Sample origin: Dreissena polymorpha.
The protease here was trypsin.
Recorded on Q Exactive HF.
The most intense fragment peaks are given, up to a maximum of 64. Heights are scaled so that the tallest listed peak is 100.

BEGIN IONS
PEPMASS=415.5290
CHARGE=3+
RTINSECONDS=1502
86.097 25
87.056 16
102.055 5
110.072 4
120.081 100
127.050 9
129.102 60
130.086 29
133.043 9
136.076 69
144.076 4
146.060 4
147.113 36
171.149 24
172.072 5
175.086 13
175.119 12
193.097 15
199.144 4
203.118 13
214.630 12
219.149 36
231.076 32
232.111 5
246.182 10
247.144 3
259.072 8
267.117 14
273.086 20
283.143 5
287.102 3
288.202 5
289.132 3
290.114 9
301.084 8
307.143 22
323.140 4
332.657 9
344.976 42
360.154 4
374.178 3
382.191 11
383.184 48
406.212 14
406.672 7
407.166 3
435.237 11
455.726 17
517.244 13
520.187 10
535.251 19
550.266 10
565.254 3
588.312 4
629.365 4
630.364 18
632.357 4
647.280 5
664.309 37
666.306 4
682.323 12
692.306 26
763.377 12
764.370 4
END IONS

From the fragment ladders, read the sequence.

The precursor at m/z 415.5290, charge 3+, has a neutral mass of 1243.565 Da.

y ladder, read from the C-terminal end, beginning with water plus a proton (19.018):
y1 147.113: +128.095 = K
y2 307.143: +160.030 = C(+57.02)
y3 435.237: +128.094 = K
y4 550.266: +115.029 = D
y5 664.309: +114.043 = N
y6 763.377: +99.068 = V
MH+ - last y ion: 481.20 = an open gap

Reading, N- to C-terminus: [481.20]VNDKC[Carbamidomethyl]K (unresolved stretches are given as masses).

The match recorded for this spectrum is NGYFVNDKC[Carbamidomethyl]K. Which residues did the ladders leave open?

NGYF weighs 481.196, for the gap of 481.20.
Peptide mass: 1243.566 Da (calculated).

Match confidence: 99%
Peak assignments:
m/z 120.081: Imm-F
m/z 136.076: Imm-Y
m/z 129.102: y1-H2O
m/z 664.309: y5
m/z 147.113: y1
m/z 130.086: y1-NH3
m/z 307.143: y2
m/z 455.726: y7²⁺
m/z 87.056: a1
m/z 763.377: y6
m/z 382.191: y6²⁺
m/z 435.237: y3
m/z 550.266: y4
m/z 332.657: y5²⁺
m/z 290.114: y2-NH3
m/z 133.043: Imm-C(cam)
m/z 647.280: y5-NH3
m/z 172.072: b2
m/z 144.076: a2
m/z 289.132: y2-H2O